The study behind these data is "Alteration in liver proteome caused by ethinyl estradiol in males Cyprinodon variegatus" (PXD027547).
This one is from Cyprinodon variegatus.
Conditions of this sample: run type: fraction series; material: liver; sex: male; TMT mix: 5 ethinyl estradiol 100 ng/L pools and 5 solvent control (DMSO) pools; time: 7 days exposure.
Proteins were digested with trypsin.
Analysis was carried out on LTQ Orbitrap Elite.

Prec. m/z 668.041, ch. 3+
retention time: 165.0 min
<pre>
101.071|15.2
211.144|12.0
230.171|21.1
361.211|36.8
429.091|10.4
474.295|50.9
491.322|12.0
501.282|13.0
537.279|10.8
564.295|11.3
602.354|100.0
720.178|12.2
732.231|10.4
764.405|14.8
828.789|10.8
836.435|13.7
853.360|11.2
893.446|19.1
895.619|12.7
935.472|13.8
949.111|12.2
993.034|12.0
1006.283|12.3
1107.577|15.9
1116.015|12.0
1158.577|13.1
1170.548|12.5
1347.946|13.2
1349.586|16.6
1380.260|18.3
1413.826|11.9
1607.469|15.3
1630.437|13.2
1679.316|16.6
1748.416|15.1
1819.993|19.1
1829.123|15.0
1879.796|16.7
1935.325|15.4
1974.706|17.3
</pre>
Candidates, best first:
#1 (tmt)-MIQPPVTLEQVFSQR (confidence 0.99)
Elemental formula: C87[13C]4H149N22[15N]O25S | Monoisotopic mass: 2001.0920 Da | Cleavages seen: 7 of 14 | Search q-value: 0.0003 | Organism: Cyprinodon variegatus
Fragment assignments: 101.071: imm. Q, 230.171: whole tag, 361.211: b1, 474.295: b2, 537.279: y4, 602.354: b3, 764.405: y6, 893.446: y7, 1107.577: y9